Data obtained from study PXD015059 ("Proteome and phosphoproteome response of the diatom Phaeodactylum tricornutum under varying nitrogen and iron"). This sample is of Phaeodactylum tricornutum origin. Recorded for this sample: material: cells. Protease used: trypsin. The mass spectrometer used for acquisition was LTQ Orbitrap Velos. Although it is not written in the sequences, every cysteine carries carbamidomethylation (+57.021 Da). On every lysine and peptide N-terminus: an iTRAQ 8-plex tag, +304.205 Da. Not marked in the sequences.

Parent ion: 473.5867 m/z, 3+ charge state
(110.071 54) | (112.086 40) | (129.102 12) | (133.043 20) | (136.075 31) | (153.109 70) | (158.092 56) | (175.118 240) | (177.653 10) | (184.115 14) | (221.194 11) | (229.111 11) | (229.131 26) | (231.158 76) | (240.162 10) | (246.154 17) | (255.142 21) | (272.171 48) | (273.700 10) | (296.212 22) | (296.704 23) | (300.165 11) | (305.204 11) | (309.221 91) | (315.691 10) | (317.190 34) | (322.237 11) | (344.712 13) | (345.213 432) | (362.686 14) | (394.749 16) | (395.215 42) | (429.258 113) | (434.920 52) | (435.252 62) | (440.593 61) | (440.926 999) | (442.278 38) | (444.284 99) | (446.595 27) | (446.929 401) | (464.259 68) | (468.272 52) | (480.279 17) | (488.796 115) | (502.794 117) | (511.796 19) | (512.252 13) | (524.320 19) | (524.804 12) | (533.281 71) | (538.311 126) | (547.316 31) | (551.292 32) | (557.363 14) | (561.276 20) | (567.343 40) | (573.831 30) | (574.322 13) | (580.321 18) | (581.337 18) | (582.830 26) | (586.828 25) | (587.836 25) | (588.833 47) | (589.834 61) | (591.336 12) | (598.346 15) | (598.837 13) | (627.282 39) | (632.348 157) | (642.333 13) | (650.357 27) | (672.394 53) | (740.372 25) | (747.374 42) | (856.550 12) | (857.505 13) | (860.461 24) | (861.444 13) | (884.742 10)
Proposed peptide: RLDVS(+79.97)FAAR (near certain, 99%)
Modifications: phosphorylation on S5
Calculated monoisotopic mass: 1417.7386 Da
Matched intensity: 57%
Bonds covered: 7 of 8
From protein: Uncharacterized protein (PHATRDRAFT_42650, B7FP22)
Position in protein: 149-157
Order taken from the database: L2-D3
Fragment annotation: y1 (175.118) | y2 (246.154) | y3 (317.190) | y4 (464.259) | b1^2+ (231.158) | b3^2+ (345.213) | b4^2+ (394.749) | y1-17 (158.092) | y2-17 (229.131) | y3-17 (300.165) | y5-98 (533.281) | y6-98 (632.348) | y7-98 (747.374) | y8-98 (860.461) | b2-17 (557.363) | b3-17 (672.394) | b5-98 (857.505) | b5-98^2+ (429.258) | b6-98^2+ (502.794) | b7-98^2+ (538.311) | b8-98^2+ (573.831) | parent-98^3+ (440.926) | imm. R-17 (112.086)